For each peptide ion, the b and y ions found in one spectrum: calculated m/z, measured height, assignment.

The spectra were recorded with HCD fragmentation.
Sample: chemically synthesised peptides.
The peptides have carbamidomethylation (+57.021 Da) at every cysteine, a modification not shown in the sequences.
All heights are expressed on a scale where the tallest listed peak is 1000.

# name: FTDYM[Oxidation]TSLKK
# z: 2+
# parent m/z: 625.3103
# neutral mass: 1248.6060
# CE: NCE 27
Product m/z        relative abundance assignment
========================================================
1102.54            320                y9
1001.50            1000               y8
975.41             30                 b8
886.47             290                y7
862.33             20                 b7
723.41             200                y6
674.25             30                 b5
576.37             140                y5
551.78             570                y9²⁺
501.25             270                y8²⁺
475.32             60                 y4
443.74             120                y7²⁺
388.29             30                 y3
364.15             190                b3
275.21             120                y2
249.12             360                b2
147.11             140                y1

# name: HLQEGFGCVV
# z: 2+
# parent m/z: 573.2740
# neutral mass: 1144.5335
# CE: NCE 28
Product m/z        relative abundance assignment
========================================================
1028.46            230                b9
929.39             1000               b8
769.36             360                b7
712.34             380                b6
565.27             240                b5
508.25             120                b4
465.20             40                 b8²⁺
385.19             160                b7²⁺
379.21             60                 b3
377.19             20                 y3
356.67             140                b6²⁺
283.14             10                 b5²⁺
251.15             40                 b2
217.15             280                y2
118.09             160                y1

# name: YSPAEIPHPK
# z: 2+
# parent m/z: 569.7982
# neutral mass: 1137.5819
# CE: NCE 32
Product m/z        relative abundance assignment
========================================================
975.53             20                 y9
888.49             240                y8
791.44             210                y7
720.40             200                y6
591.36             90                 y5
488.27             30                 y9²⁺
478.28             260                y4
444.75             1000               y8²⁺
419.19             10                 b4
381.22             30                 y3
251.10             100                b2
244.17             210                y2
147.11             10                 y1

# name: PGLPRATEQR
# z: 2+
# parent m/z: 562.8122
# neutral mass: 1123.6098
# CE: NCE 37
Product m/z        relative abundance assignment
========================================================
950.51             180                b9
822.45             670                b8
693.40             50                 b7
604.30             210                y5
592.36             20                 b6
533.27             80                 y4
521.32             70                 b5
514.29             60                 y9²⁺
485.78             40                 y8²⁺
475.76             30                 b9²⁺
432.22             30                 y3
429.23             190                y7²⁺
411.73             30                 b8²⁺
303.18             1000               y2
268.17             220                b3
175.12             570                y1
155.08             850                b2

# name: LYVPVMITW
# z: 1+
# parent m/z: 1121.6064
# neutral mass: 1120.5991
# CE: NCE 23
Product m/z        relative abundance assignment
========================================================
917.52             450                b8
845.46             190                y7
816.47             700                b7
746.39             1000               y6
703.38             320                b6
572.34             100                b5
550.27             40                 y4
473.28             30                 b4
376.22             40                 b3
306.14             30                 y2

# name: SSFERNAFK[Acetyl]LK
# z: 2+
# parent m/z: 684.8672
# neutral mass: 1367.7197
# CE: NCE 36
Product m/z        relative abundance assignment
========================================================
1222.62            230                b10
1109.54            1000               b9
1047.59            80                 y8
939.43             990                b8
918.55             20                 y7
792.36             380                b7
762.45             80                 y6
721.33             180                b6
648.41             40                 y5
607.28             180                b5
597.84             70                 y9²⁺
577.37             110                y4
555.27             20                 b9²⁺
459.78             40                 y7²⁺
430.30             280                y3
396.69             40                 b7²⁺
260.20             550                y2
175.07             80                 b2
147.11             760                y1

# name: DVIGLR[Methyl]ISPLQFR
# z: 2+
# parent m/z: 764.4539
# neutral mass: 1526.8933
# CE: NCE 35
Product m/z        relative abundance assignment
========================================================
1353.79            50                 b12
1206.72            260                b11
1078.66            250                b10
868.53             200                b8
860.50             590                y7
747.41             460                y6
706.94             1000               y12²⁺
668.41             40                 b6
660.38             190                y5
385.21             230                b4
328.19             60                 b3
322.19             60                 y2
215.10             410                b2
175.12             400                y1

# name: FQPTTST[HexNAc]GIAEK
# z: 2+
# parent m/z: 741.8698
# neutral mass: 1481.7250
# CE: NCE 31
Product m/z        relative abundance assignment
========================================================
1207.58            670                b10
1110.55            10                 y9
1009.50            40                 y8
908.46             60                 y7
517.30             130                y5
460.28             20                 y4
347.19             60                 y3
276.13             1000               b2
147.11             20                 y1

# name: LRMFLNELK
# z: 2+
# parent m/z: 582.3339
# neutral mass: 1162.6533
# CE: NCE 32
Product m/z        relative abundance assignment
========================================================
1017.55            260                b8
904.47             1000               b7
894.48             70                 y7
775.43             300                b6
763.43             20                 y6
661.39             170                b5
616.37             30                 y5
548.30             90                 b4
525.79             20                 y8²⁺
503.28             60                 y4
452.74             120                b7²⁺
401.23             20                 b3
389.24             30                 y3
388.22             60                 b6²⁺
331.20             10                 b5²⁺
270.19             50                 b2
260.20             450                y2
147.11             470                y1